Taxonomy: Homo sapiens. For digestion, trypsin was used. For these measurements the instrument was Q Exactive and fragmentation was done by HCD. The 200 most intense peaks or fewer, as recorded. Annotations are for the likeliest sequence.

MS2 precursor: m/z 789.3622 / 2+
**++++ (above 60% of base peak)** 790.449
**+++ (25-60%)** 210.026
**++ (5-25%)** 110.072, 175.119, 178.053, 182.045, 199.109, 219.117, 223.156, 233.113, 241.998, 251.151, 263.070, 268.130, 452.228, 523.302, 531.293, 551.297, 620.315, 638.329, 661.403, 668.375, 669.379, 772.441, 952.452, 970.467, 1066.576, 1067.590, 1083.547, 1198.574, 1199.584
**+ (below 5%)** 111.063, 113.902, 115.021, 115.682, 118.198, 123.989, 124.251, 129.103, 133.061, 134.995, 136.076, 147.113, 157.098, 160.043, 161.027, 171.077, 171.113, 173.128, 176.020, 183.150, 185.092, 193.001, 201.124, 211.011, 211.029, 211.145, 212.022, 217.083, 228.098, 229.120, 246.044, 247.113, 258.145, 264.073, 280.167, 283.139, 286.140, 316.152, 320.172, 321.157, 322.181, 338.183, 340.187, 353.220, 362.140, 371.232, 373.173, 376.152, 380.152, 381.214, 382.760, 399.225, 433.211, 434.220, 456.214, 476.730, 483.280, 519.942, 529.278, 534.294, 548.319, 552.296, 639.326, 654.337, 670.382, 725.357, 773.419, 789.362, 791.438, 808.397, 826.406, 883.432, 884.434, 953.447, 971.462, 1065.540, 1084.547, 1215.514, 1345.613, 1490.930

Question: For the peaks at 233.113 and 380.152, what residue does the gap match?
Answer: gap=147.039; residue=methionine (M) with oxidation; residue mass=147.035

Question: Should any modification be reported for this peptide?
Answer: Yes, report oxidation on M13.

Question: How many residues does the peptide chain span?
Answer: Number of residues: 15.

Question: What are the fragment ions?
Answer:
mz,ion
233.113,y2 +VD
380.152,y3 +M(ox)
251.151,b2 +HL
338.183,b3 +S
452.228,b4 +N
551.297,b5 +V
638.329,b6 +S
725.357,b7 +S
826.406,b8 +T
883.432,b9 +G
970.467,b10 +S
1083.547,b11 +I
1198.574,b12 +D
1345.613,b13 +M(ox)
316.152,y3-CH4SO
362.140,y3-H2O
320.172,b3-H2O
434.220,b4-H2O
620.315,b6-H2O
808.397,b8-H2O
433.211,b9-H2O++
952.452,b10-H2O
476.730,b10-H2O++
1065.540,b11-H2O
223.156,a2
523.302,a5
789.362,prec++
258.145,int GSI
373.173,int GSID
110.072,imm(H)
552.296,b5 isotope
884.434,b9 isotope
971.462,b10 isotope
1084.547,b11 isotope
1199.584,b12 isotope

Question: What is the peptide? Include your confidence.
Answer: HLSNVSSTGSIDM(ox)VD
Chance of being right: 99%

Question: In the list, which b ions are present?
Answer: b2, b3, b4, b5, b6, b7, b8, b9, b10, b11, b12 and b13.

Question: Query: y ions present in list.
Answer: y2 and y3.

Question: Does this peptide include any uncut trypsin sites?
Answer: Missed cleavages: none.